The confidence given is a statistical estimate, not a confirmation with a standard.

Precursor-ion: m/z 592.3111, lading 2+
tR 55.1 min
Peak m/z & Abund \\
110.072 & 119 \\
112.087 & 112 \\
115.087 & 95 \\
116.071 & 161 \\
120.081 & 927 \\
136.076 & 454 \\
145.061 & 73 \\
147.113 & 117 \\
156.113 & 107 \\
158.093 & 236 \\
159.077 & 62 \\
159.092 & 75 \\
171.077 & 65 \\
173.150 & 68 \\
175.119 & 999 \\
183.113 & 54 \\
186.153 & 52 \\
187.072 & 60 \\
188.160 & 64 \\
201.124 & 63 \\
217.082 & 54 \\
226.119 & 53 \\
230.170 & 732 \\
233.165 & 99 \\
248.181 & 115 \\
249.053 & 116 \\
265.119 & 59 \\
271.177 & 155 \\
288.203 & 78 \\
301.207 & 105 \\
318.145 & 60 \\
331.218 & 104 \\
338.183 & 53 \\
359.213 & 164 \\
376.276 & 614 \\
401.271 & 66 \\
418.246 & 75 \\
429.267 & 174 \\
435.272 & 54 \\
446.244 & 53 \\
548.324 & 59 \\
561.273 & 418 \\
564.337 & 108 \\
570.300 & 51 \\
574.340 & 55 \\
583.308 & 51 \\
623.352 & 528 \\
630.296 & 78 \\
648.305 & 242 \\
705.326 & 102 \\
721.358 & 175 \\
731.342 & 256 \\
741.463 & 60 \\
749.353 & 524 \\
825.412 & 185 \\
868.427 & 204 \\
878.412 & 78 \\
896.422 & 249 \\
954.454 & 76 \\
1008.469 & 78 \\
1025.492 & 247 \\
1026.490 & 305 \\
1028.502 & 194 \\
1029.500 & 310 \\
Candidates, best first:
1. [TMT6plex]-ESDSTFIR, 99%
PTMs: a TMT 6/10/11-plex tag on the N-terminus
Molecular formula: C48[13C]4H83N12[15N]O18
Backbone bonds with an ion: 7 of 7
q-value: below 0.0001
Order not fixed by the main ion series: none
Marked peaks: imm R-17 = 112.087; imm F = 120.081; y1-17 = 158.093; y1 = 175.119; cleaved tag = 230.170; y2-17 = 271.177; y2 = 288.203; a1 = 331.218; b1 = 359.213; a2 = 418.246; y3 = 435.272; b2 = 446.244; b3 = 561.273; prec-18^2+ = 583.308; y5 = 623.352; b4-18 = 630.296; b4 = 648.305; y6-17 = 721.358; b5-18 = 731.342; b5 = 749.353; y7 = 825.412; a6 = 868.427; b6-18 = 878.412; b6 = 896.422

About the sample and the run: Sample: Drosophila melanogaster. Experimental condition: extract: iPOND streptavidin pull-down of EdU-labelled nascent chromatin; multiplexed conditions: EdU pulse and thymidine chase replicates. Enzyme used for proteolysis: trypsin. Fragmentation: HCD.